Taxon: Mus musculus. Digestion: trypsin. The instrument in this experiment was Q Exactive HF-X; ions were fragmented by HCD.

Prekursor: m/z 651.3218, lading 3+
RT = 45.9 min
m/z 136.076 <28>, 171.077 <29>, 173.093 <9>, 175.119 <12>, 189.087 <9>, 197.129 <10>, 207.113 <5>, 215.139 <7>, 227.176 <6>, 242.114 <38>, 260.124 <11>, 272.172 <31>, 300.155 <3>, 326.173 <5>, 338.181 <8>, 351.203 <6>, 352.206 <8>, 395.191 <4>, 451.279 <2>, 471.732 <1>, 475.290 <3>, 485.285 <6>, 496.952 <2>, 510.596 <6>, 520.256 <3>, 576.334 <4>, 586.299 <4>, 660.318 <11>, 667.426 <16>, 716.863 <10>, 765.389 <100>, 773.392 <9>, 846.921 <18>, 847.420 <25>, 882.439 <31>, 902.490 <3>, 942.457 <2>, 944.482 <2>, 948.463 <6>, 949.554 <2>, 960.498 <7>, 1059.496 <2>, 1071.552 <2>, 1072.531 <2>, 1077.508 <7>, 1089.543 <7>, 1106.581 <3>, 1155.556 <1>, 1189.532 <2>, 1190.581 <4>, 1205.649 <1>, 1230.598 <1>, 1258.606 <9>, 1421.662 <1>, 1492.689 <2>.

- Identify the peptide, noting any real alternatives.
  STAYPLLYRDGEQGEPR
Estimated confidence: near certain, 99%

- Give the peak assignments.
  immonium Y = 136.076, b2-H2O = 171.077, int(TA) = 173.093, y1 = 175.119, b2 = 189.087, int(LL) = 227.176, b3-H2O = 242.114, b3 = 260.124, y2 = 272.172, y5 = 586.299, y11++ = 660.318, y12++ = 716.863, y13++ = 765.389, y14++ = 846.921, y14++ isotope = 847.420, y15++ = 882.439, y10-NH3 = 1189.532

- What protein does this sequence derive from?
  Nuclear receptor corepressor 2 (Ncor2, Q9WU42), residues 2194 to 2210.

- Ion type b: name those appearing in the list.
  b2 and b3.

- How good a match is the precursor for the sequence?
  The calculated m/z equals 651.3218; accordingly, the error equals 0.0 ppm.

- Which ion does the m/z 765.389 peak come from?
  Identity of m/z 765.389: y13++ - the last 13 residues (PLLYRDGEQGEPR), charge 2+.